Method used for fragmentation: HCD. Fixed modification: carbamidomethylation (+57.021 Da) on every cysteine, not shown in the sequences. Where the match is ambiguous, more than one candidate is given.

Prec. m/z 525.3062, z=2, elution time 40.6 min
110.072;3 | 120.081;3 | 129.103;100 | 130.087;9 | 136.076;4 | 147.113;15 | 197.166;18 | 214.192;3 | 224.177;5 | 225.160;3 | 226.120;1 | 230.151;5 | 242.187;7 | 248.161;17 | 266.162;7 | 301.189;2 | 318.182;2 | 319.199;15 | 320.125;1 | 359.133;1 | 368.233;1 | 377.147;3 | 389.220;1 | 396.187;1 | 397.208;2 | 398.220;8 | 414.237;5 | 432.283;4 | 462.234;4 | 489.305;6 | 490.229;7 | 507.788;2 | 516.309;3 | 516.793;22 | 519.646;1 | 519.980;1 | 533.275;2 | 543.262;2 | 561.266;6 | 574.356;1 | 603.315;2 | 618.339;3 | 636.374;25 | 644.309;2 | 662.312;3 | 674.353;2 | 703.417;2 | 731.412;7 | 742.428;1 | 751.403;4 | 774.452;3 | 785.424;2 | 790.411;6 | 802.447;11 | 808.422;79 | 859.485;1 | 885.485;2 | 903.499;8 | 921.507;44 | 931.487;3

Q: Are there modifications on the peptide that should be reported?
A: No, there is none to report.

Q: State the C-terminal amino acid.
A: K, lysine.

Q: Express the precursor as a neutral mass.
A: By the relation M = (m/z − 1.00728) × 2, M is 1048.598 Da.

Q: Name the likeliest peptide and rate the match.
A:
1. KIGDFGLATK	99%

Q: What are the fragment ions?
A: 129.103 y1-H2O | 808.422 y8 | 921.507 y9 | 636.374 y6 | 516.793 prec-NH3^2 | 248.161 y2 | 319.199 y3 | 147.113 y1 | 802.447 b8 | 130.087 y1-NH3 | 903.499 b9 | 242.187 b2 | 731.412 b7 | 489.305 y5 | 790.411 y8-H2O | 414.237 b4 | 224.177 b2-H2O | 230.151 y2-H2O | 751.403 y7 | 432.283 y4 | 225.160 b2-NH3 | 214.192 a2 | 774.452 a8 | 377.147 internal GDFG | 120.081 F immonium | 885.485 b9-H2O | 301.189 y3-H2O | 703.417 a7 | 397.208 b4-NH3 | 318.182 internal FGL | 785.424 b8-NH3 | 320.125 internal GDF | 389.220 internal FGLA

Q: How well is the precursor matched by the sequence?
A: With a calculated m/z of 525.3031, the error comes to +5.9 ppm.

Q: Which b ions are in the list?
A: b2, b4, b7, b8 and b9.

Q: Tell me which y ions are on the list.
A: y1, y2, y3, y4, y5, y6, y7, y8 and y9.